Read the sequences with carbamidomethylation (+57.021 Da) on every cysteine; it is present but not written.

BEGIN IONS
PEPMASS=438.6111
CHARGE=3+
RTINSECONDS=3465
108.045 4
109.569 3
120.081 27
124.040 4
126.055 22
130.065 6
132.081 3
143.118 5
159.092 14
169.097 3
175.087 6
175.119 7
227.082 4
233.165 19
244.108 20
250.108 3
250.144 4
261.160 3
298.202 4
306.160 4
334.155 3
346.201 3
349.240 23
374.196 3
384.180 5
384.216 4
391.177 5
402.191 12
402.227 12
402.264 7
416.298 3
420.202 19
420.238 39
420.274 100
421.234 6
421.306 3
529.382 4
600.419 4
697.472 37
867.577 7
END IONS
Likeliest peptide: IFWGIPALLKR (confidence 99%)
Modified residues: none; Molecular formula: C66H104N16O12; Precursor mass error: +7.2 ppm; Share of listed intensity explained: 33%; Measured neutral mass: 1312.811 Da; Order not shown by the fragments: I1-F2, G4-I5, L9-K10
Peak labels: 120.081 imm(F); 159.092 imm(W); 175.119 y1; 233.165 a2; 261.160 b2; 349.240 y6 2+; 391.177 int FWG; 416.298 y3; 529.382 y4; 600.419 y5; 697.472 y6; 867.577 y8

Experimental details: Conditions of this sample: material: painting ground layer (canvas). Enzymatic digestion was performed using trypsin. Fragmentation by HCD; spectra measured on Q Exactive HF.